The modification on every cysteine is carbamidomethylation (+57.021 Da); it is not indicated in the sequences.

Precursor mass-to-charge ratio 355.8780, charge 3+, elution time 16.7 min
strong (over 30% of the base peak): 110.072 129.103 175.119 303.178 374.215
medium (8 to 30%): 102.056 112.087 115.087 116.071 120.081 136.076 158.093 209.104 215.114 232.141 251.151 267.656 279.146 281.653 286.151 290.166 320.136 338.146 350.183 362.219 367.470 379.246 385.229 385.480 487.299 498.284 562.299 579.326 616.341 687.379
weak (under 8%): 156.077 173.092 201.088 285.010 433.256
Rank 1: KIHAELAAGR (0.99)
Modifications: none | Precursor mass error: +2.9 ppm | Observed mass: 1064.612 Da | Order not shown by the fragments: K1-H3
Ion assignments: 102.056: imm E, 110.072: imm H, 112.087: imm R-NH3, 158.093: y1-NH3, 173.092: int AE-CO, 175.119: y1, 201.088: int AE, 209.104: int HA, 215.114: y2-NH3, 232.141: y2, 251.151: int IH, 281.653: b5-NH3^2, 286.151: y3-NH3, 290.166: b5^2, 303.178: y3, 320.136: int HAE-H2O, 338.146: int HAE, 362.219: b3-NH3, 374.215: y4, 379.246: b3, 433.256: b4-NH3, 487.299: y5, 562.299: b5-NH3, 579.326: b5, 616.341: y6, 687.379: y7

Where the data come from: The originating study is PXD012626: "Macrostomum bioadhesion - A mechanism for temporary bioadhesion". The biological material was derived from Macrostomum lignano. Sample conditions: strain: DV1; material: tail tissue; extract: deglycosylated. The proteins had been digested by Lys-N. Spectra from Q Exactive, fragmentation method HCD.